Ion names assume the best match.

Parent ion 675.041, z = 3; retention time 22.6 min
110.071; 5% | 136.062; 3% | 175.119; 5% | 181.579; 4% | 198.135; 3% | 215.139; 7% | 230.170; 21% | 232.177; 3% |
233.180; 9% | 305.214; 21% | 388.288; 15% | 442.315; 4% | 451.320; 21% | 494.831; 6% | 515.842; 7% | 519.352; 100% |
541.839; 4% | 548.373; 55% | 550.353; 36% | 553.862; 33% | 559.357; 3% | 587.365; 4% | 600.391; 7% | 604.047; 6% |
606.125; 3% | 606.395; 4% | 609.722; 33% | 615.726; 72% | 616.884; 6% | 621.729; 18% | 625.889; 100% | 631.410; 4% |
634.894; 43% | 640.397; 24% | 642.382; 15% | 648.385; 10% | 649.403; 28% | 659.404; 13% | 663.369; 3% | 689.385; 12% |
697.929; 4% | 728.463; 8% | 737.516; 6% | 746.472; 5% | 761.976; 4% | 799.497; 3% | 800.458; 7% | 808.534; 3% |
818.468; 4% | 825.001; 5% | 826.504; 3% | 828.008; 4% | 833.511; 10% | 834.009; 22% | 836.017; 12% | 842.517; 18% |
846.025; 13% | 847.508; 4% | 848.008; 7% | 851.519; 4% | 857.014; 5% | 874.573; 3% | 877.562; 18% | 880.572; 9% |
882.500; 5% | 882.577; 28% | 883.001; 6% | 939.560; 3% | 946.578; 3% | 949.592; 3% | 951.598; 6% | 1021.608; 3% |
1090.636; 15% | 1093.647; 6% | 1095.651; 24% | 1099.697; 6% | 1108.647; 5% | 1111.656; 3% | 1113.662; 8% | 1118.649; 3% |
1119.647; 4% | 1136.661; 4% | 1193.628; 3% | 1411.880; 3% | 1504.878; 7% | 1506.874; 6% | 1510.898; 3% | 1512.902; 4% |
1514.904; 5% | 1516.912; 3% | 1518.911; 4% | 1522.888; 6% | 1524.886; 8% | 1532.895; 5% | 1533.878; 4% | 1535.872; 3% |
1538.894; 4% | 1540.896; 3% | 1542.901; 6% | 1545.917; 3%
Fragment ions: immonium H at 110.071 | cleaved tag at 305.214 | y1 at 451.320 | b3^2 at 515.842 | y2 at 548.373 | b4-H3PO4^2 at 550.353 | y3-H3PO4 at 631.410 | parent-H3PO4^3 at 642.382 | b6-H3PO4^2 at 689.385 | y4-H3PO4 at 728.463 | b1 at 737.516 | b2 at 874.573 | b4-H3PO4 at 1099.697
ID: (tmtpro)-K(tmtpro)HRS(ph)PT(ph)PK(tmtpro)
Estimated probability: 99%
Elemental formula: C65[13C]21H148N18[15N]6O26P2; Intensity explained: 17%; Bonds covered: 5 of 7; Neutral mass: 2022.101 Da; Order not fixed by the main ion series: S4-T6

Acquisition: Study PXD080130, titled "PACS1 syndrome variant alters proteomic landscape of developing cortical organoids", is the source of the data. The sample was taken from Homo sapiens. Experimental condition: material: cortical organoids. Enzyme: trypsin. The measurements used Orbitrap Fusion Lumos as the mass spectrometer and HCD for fragmentation.